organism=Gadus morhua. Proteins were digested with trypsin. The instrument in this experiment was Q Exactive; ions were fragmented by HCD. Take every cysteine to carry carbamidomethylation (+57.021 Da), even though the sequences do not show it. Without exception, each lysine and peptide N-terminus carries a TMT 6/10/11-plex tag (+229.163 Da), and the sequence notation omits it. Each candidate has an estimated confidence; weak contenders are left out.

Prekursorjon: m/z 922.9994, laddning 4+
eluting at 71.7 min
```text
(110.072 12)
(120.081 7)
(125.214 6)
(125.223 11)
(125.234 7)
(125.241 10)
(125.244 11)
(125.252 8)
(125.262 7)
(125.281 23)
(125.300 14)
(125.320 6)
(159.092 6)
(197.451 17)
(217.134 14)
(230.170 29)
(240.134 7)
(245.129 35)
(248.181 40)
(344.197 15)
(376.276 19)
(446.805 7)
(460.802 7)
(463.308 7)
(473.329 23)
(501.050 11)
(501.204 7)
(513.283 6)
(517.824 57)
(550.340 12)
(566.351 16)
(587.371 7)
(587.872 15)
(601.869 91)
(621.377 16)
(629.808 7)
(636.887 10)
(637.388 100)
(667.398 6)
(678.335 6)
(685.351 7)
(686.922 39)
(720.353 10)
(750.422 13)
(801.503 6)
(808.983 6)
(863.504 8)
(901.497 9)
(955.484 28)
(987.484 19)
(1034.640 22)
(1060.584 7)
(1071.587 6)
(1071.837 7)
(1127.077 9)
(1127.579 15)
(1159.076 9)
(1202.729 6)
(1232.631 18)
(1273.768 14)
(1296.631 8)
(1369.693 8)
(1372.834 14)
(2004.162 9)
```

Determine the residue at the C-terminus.
Lysine (K)

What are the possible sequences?
KIGYNPAAVPFVPISGWHGDNM[Oxidation]LEASSK - near certain

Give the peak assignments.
[(376.276, "y1"), (463.308, "y2"), (550.340, "y3"), (621.377, "y4"), (750.422, "y5"), (863.504, "y6"), (1296.631, "y10"), (987.484, "y16 2+"), (1159.076, "y19 2+"), (460.802, "b4 2+"), (1034.640, "b5"), (517.824, "b5 2+"), (566.351, "b6 2+"), (1202.729, "b7"), (601.869, "b7 2+"), (1273.768, "b8"), (637.388, "b8 2+"), (1372.834, "b9"), (686.922, "b9 2+"), (808.983, "b11 2+"), (1060.584, "y8-CH4SO"), (1232.631, "y10-CH4SO"), (1369.693, "y11-CH4SO"), (955.484, "y16-CH4SO 2+"), (1127.077, "y19-CH4SO 2+"), (217.134, "internal PF-CO"), (240.134, "internal PAA"), (245.129, "internal PF"), (344.197, "internal VPF"), (678.335, "internal PISGWH"), (110.072, "immonium H"), (120.081, "immonium F"), (159.092, "immonium W"), (230.170, "whole tag"), (1127.579, "y19-CH4SO 2+ M+1")]

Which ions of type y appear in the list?
y1, y2, y3, y4, y5, y6, y10, y16 and y19.

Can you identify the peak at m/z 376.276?
Identity of m/z 376.276: y1 - the last residue (K), charge 1+.

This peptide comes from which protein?
Elongation factor 1-alpha (A8CZC9), residues 180 to 207 (shared; other genes: 1).